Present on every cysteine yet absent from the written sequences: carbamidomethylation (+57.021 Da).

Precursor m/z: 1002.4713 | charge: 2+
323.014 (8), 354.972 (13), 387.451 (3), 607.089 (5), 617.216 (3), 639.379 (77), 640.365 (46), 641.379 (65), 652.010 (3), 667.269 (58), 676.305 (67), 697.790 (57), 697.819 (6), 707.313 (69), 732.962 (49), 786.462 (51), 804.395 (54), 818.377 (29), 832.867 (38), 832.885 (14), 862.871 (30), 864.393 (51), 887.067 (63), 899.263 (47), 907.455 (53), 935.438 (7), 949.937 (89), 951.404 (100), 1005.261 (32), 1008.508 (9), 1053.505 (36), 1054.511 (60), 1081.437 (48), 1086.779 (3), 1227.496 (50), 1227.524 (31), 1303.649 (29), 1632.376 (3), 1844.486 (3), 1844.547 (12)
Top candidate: VLQDAIHEFSGTCEELR (90%)
Formula: C85H134N24O30S
Monoisotopic mass: 2002.9418 Da
Error: -6.9 ppm
Intensity explained: 16%
Bond coverage: 4 of 16
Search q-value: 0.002
Protein match: Tetratricopeptide repeat protein 21B (Ttc21b, Q0HA38)
Precursor neutral mass: 2002.928 Da
Peak annotations: {"640.365": "b6", "864.393": "y7", "951.404": "y8", "1227.524": "y10"}

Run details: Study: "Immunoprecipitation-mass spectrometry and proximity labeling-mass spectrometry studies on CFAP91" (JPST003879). Organism: Mus musculus. The study asks which proteins interact with or lie close to the radial spoke 3 protein CFAP91 in mouse testis and sperm. Testis lysates from wild-type mice and from Cfap91 knockout mice rescued with a CFAP91-BioID2-3xFLAG transgene were immunoprecipitated with anti-FLAG. Sperm from the same genotypes were biotin-labelled and streptavidin pull-downs were analysed by LC-MS/MS. Recorded for this sample: method: nanoLC-MS/MS, timsTOF Pro. Cleaved with trypsin.